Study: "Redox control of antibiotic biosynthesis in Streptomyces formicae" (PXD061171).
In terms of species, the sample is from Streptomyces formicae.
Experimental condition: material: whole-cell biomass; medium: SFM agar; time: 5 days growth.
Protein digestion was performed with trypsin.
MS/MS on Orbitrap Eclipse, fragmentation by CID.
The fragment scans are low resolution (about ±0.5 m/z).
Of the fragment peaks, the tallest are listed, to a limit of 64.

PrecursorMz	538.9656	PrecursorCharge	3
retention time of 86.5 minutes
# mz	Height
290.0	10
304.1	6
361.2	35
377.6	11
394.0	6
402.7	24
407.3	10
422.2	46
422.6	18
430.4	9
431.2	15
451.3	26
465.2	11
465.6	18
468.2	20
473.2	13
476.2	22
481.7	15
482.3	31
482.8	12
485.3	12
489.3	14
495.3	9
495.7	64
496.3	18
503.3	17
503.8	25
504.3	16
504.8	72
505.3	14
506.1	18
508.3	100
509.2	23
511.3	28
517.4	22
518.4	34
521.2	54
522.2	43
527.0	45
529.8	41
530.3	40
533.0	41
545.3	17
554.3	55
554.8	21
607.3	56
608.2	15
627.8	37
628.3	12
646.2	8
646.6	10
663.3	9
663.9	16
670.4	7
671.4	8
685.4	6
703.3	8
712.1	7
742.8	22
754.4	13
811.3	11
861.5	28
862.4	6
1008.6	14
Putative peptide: [+304.2071]-VLEGTGFVFADR, probability 99%
Modifications: a TMTpro tag on the N-terminus
Elemental formula: C68[13C]7H116N16[15N]2O21
Calculated monoisotopic mass: 1613.8738 Da
Mass error: +0.7 ppm
Share of listed intensity explained: 48%
Observed mass: 1613.875 Da
Residues the ladder does not order: V1-L2, D11-R12
Peak identities: y2+ 290.0, y3+ 361.2, y4+ 508.3, y5+ 607.3, y5++ 304.1, y6+ 754.4, y6++ 377.6, y7+ 811.3, y9++ 485.3, b2+ 517.4, b3+ 646.2, b4+ 703.3, b6+ 861.5, b6++ 431.2, b7+ 1008.6, b7++ 504.8, b8++ 554.3, b9++ 627.8, b10++ 663.3, b4-H2O+ 685.4, b7-H2O++ 495.7, b8-H2O++ 545.3, b11-H2O++ 712.1, a2+ 489.3, parent-H2O+++ 533.0, y4+ M+1 509.2, y5+ M+1 608.2, b6+ M+1 862.4